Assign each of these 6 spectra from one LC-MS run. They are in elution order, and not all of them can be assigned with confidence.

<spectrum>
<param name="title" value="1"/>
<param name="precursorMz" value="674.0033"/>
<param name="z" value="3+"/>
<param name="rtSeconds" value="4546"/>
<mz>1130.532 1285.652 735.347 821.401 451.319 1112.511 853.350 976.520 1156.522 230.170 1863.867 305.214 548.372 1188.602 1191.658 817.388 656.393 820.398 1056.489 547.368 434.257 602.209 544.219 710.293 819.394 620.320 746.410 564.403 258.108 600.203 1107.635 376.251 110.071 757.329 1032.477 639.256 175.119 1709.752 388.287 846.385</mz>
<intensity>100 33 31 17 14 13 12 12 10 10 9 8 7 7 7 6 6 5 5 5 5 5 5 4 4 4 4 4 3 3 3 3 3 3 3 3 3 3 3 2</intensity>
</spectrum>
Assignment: [TMTpro]-EGEDPPDGFMAPK[TMTpro], carrying a sodium ion in place of a proton (+21.982 Da) at an undetermined site (probable, 90%)
Assigned peaks: 305.214 = tag ion, 434.257 = b1, 451.319 = y1, 548.372 = y2, 620.320 = b3, 735.347 = b4, 1188.602 = y8, 1285.652 = y9

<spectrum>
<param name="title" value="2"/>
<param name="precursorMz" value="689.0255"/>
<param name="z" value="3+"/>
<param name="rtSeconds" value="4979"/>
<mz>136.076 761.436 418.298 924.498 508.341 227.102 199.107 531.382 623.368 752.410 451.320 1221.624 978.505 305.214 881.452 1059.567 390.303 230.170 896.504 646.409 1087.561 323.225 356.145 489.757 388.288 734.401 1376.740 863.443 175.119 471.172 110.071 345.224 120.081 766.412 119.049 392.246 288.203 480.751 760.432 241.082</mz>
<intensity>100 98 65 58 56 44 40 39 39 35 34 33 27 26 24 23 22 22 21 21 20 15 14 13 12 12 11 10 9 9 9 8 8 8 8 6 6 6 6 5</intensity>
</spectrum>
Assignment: [TMTpro]-IIN[Deamidated]DYYPEEDGK[TMTpro] (confident, 99%)
Assigned peaks: 136.076 = imm(Y), 199.107 = PE-CO internal, 227.102 = PE internal, 305.214 = tag ion, 356.145 = PEE internal, 390.303 = a1, 418.298 = b1, 451.320 = y1, 471.172 = PEED internal, 480.751 = y6-H2O^2, 489.757 = y6^2, 508.341 = y2, 531.382 = b2, 623.368 = y3, 646.409 = b3, 734.401 = y4-H2O, 752.410 = y4, 761.436 = b4, 863.443 = y5-H2O, 881.452 = y5, 896.504 = a5, 924.498 = b5, 978.505 = y6, 1059.567 = a6, 1087.561 = b6

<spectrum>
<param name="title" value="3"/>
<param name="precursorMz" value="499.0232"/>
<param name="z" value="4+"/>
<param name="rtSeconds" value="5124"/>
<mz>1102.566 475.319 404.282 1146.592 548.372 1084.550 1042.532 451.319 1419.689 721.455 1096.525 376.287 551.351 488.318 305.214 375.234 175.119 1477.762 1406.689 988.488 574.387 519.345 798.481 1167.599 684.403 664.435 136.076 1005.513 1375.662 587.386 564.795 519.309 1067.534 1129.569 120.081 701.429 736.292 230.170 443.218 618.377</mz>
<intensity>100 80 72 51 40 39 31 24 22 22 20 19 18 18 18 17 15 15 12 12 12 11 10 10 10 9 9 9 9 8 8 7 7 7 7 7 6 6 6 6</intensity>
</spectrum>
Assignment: [TMTpro]-VAVSADPNVPNVIVTR with a calcium ion in place of two protons (+37.947 Da) (unlocalised) (probable, 90%)
Assigned peaks: 175.119 = y1, 305.214 = tag ion, 375.234 = y3, 376.287 = a1, 404.282 = b1, 475.319 = b2, 488.318 = y4, 574.387 = b3, 587.386 = y5, 684.403 = y6-NH3, 701.429 = y6, 798.481 = y7, 1096.525 = b8, 1406.689 = b11, 1419.689 = y13

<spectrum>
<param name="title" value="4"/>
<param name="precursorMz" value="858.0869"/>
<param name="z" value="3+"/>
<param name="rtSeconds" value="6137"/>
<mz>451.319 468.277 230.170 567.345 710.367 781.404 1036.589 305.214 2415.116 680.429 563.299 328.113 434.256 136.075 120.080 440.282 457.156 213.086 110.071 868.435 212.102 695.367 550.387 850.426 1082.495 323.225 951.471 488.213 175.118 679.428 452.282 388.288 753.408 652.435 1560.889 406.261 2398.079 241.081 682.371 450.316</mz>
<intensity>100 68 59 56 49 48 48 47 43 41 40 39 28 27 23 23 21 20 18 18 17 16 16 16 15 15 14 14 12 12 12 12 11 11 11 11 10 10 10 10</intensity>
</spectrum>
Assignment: [TMTpro]-FQDEEEVFEWNNEVK[TMTpro] with a sodium ion in place of a proton (+21.982 Da); the site is not settled (possible, 40%) or something unlisted (possible, 60%)
Assigned peaks: 120.080 = imm(F), 305.214 = tag ion, 451.319 = y1, 452.282 = b1, 550.387 = y2, 679.428 = y3, 695.367 = b3, 1082.495 = b6

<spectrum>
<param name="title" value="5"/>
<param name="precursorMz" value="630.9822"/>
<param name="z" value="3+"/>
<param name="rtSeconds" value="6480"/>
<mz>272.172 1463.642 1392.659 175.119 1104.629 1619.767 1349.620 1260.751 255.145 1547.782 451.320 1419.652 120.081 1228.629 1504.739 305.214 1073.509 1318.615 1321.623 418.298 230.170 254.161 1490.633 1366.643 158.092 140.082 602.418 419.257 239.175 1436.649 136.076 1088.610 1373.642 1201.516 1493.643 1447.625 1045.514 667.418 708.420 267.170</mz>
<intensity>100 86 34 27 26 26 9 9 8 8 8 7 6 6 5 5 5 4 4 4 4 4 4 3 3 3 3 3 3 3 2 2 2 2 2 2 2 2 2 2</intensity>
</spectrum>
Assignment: [TMTpro]-GGPPFAFVEFEDPR with a sodium ion in place of a proton (+21.982 Da); the site is not settled (possible, 40%) or something unlisted (possible, 60%)
Assigned peaks: 120.081 = imm(F), 158.092 = y1-NH3, 175.119 = y1, 254.161 = y2-H2O, 255.145 = y2-NH3, 272.172 = y2, 305.214 = tag ion, 419.257 = b2, 1228.629 = b9, 1504.739 = b11, 1619.767 = b12

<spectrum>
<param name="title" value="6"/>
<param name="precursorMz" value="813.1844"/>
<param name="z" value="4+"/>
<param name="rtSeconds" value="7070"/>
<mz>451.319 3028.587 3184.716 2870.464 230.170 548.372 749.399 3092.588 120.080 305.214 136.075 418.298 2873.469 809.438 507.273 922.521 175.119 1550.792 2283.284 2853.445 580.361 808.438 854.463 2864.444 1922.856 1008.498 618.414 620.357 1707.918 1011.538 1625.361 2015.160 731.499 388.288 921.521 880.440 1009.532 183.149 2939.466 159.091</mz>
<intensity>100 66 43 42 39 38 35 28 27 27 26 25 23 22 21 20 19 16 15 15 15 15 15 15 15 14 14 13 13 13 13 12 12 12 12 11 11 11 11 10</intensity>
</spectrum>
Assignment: [TMTpro]-SDLEMQYETLQEELM[Oxidation]ALK[TMTpro]K[TMTpro] with a sodium ion in place of a proton (+21.982 Da); the site is not settled (possible, 40%) or something unlisted (possible, 60%)
Assigned peaks: 136.075 = imm(Y), 305.214 = tag ion, 451.319 = y1, 507.273 = b2, 620.357 = b3, 749.399 = b4, 880.440 = b5, 1008.498 = b6, 1625.361 = parent^2, 1922.856 = b13, 2015.160 = y12-CH4SO

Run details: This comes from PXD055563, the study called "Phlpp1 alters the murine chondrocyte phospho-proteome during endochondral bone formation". The analysed material came from Mus musculus. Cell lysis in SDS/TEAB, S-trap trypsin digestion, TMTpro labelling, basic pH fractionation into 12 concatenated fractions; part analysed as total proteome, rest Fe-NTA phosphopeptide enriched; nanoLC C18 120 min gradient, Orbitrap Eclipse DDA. Conditions of this sample: material: chondrocytes; extract: total protein (unenriched); fraction: 04. Protein cleavage by trypsin.